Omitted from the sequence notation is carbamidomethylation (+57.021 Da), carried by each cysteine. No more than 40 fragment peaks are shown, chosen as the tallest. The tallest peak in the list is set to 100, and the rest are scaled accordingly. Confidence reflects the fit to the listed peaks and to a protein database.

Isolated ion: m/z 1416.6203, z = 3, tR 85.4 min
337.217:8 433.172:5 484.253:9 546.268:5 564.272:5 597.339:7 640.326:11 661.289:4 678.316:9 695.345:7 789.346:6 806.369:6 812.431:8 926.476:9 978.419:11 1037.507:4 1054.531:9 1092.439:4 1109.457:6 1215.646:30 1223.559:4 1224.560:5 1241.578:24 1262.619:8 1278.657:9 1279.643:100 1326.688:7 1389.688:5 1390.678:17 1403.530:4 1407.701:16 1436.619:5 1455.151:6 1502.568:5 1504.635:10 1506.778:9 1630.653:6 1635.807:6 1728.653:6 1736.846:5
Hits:
- YGTELNQGDMK[Label:2H(4)]PPSYDS[Phospho]DEGNETEVQPQQNSQLM[Oxidation]WK[Label:2H(4)] - 45%
- YGTELNQGDMK[Label:2H(4)]PPS[Phospho]YDSDEGNETEVQPQQNSQLM[Oxidation]WK[Label:2H(4)] - 40%
These differ only in where the modification sits.
Peak assignments (top candidate): 337.217 y2; 433.172 b4-H2O; 484.253 y3; 564.272 b5; 597.339 y4; 640.326 y10²⁺; 661.289 b6-NH3; 678.316 b6; 695.345 y11-H2O²⁺; 789.346 b7-NH3; 806.369 b7; 812.431 y6; 926.476 y7; 978.419 b9; 1037.507 y8-NH3; 1054.531 y8; 1092.439 b10-NH3; 1109.457 b10; 1215.646 y10-CH4SO; 1223.559 b11-H2O; 1224.560 b11-NH3; 1241.578 b11; 1262.619 y10-NH3; 1279.643 y10; 1389.688 y11-H2O; 1390.678 y11-NH3; 1407.701 y11; 1455.151 y25-H3PO4²⁺; 1506.778 y12; 1635.807 y13; 1736.846 y14

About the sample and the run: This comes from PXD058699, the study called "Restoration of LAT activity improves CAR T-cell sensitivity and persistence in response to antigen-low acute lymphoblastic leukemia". Taxonomy: Homo sapiens. Sample conditions: strain: Jurkat (CD22BBz CAR clone) co-incubated with NALM6; material: cells; time: 15 min co-incubation; extract: phosphopeptides (TiO2 and Fe-NTA enrichment); fraction: high pH fraction 11. The peptides come from proteins digested with trypsin. Instrument and fragmentation method: Q Exactive HF-X, HCD.